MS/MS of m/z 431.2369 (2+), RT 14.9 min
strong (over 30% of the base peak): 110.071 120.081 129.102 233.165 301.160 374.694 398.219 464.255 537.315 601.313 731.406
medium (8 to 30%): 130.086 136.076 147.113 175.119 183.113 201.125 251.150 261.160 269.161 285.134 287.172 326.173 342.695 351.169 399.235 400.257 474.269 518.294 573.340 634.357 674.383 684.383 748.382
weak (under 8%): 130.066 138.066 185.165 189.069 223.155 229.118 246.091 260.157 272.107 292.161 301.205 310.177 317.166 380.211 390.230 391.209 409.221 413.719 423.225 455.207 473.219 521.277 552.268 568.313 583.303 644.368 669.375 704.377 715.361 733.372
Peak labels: 110.071 (immonium H), 120.081 (immonium F), 129.102 (y1-H2O), 130.086 (y1-NH3), 147.113 (y1), 223.155 (internal HL-CO), 233.165 (a2), 251.150 (internal HL), 261.160 (b2), 269.161 (y5-CH4SO++), 285.134 (internal FH), 287.172 (y3-CH4SO), 301.160 (y5++), 342.695 (y6-CH4SO++), 351.169 (y3), 374.694 (y6++), 380.211 (b3-H2O), 398.219 (b3), 399.235 (parent-CH4SO++), 400.257 (y4-CH4SO), 455.207 (internal HLGM[Oxidation]), 464.255 (y4), 537.315 (y5-CH4SO), 601.313 (y5), 684.383 (y6-CH4SO), 715.361 (b6), 748.382 (y6)
Interpretation: LFHLGM[Oxidation]K, 99%
Modified residues: oxidation on M6; Formula: C40H64N10O9S; Measured neutral mass: 860.459 Da; Residues whose order the peaks leave open: G5-M6

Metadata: The sample is from Scophthalmus maximus. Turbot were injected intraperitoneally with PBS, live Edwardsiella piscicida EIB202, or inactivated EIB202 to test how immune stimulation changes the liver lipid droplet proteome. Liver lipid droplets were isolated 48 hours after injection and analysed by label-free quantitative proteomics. The sample: material: liver lipid droplets; time: 48 hours post-injection; treatment: PBS injection (control). The sample was digested using trypsin. The instrument in this experiment was Q Exactive HF; ions were fragmented by HCD.